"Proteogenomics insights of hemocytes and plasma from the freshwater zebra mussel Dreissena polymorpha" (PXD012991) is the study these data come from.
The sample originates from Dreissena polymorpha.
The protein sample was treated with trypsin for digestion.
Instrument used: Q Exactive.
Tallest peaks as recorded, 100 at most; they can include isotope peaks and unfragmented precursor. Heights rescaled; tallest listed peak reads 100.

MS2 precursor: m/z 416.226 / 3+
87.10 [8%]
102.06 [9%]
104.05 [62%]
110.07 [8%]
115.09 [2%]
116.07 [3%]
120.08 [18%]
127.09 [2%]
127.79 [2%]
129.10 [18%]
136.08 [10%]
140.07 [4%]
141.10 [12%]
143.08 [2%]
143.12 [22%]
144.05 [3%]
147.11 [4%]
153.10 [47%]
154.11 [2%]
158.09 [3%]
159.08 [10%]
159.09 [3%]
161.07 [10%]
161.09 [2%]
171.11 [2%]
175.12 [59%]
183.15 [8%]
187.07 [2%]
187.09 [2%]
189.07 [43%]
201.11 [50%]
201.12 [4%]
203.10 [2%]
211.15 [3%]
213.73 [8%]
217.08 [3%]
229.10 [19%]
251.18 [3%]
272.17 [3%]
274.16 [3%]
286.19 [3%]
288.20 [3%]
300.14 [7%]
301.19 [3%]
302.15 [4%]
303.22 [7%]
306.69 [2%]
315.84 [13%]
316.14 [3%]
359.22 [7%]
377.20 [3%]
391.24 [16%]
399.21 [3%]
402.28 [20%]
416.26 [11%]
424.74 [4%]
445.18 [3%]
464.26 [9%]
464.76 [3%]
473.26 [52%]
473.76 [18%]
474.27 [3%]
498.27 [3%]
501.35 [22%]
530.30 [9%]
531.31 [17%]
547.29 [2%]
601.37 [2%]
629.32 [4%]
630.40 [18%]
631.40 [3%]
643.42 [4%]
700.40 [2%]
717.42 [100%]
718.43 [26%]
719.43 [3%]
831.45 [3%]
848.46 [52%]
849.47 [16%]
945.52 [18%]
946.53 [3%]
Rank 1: MGLPMSEVVKR
Confidence in the match: confident
Formula: C53H95N15O15S2
Matched intensity: 73%
From protein: E1 ubiquitin-activating enzyme (DPMN_121144, A0A9D4JP70)
Position in protein: 1000-1010
Species: Dreissena polymorpha
Observed mass: 1245.656 Da
Order not fixed by the main ion series: M1-G2
Identified fragments: y6 (717.42), immonium M (104.05), y1 (175.12), y8++ (473.26), y7 (848.46), int PM-CO (201.11), b2 (189.07), y6 isotope (718.43), int GL-CO (143.12), y4 (501.35), y3 (402.28), int PM (229.10), y8++ isotope (473.76), y8 (945.52), y5 (630.40), y7 isotope (849.47), y8+++ (315.84), a2 (161.07), immonium E (102.06), y8-H2O++ (464.26), int LP-CO (183.15), y6++ (359.22), y2 (303.22), y7++ (424.74), b3 (302.15), int PMSE (445.18), y8 isotope (946.53), int LP (211.15), y5 isotope (631.40), y8++ 2nd isotope (474.27), y2-NH3 (286.19), a3 (274.16), y8-H2O++ isotope (464.76), int SE (217.08), y1-NH3 (158.09), y6 2nd isotope (719.43), y4++ (251.18), y7-NH3 (831.45), y6-NH3 (700.40), int GL (171.11), y5-H2O++ (306.69)